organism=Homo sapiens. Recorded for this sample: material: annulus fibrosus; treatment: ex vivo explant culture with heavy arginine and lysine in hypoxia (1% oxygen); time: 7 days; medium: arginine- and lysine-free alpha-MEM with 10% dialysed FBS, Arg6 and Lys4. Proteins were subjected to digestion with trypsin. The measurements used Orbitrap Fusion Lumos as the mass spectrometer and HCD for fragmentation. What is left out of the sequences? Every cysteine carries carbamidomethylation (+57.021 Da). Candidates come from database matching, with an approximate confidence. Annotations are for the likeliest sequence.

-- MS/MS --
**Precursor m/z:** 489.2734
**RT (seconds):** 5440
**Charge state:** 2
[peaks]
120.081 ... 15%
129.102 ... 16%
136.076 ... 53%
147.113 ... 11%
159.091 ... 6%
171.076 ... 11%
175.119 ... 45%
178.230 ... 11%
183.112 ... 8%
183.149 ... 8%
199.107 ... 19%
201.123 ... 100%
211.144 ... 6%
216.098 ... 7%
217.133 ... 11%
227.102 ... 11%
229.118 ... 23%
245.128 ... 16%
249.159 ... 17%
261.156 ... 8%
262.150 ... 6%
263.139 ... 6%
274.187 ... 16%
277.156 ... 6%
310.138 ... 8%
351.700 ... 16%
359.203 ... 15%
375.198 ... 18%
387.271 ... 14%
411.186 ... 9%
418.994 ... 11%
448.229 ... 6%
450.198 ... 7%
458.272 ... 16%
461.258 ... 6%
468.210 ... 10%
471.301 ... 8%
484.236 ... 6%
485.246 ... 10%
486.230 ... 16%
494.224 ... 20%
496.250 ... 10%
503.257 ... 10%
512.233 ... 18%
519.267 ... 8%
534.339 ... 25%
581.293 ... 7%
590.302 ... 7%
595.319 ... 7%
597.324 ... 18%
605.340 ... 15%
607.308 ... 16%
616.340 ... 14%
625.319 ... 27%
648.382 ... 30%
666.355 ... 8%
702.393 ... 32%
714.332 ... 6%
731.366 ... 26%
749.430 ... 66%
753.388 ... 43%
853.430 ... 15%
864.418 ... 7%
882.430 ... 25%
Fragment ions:
m/z 175.119: y(1)
m/z 274.187: y(2)
m/z 387.271: y(3)
m/z 534.339: y(4)
m/z 648.382: y(5)
m/z 749.430: y(6)
m/z 229.118: b(2)
m/z 201.123: a(2)
m/z 120.081: imm. F
Proposed peptide: DLTNFLVR
Confidence in the match: firm, 99%
PTMs: none
Chemical formula: C44H72N12O13
Calculated monoisotopic mass: 976.5342 Da
Intensity explained: 31%
Backbone bonds with an ion: 6 of 7
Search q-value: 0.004
From protein: Fibronectin (FN1, P02751)
Position in protein: 1385-1392
Protein's organism: Homo sapiens
Measured neutral mass: 976.532 Da
Residues whose order the peaks leave open: D1-L2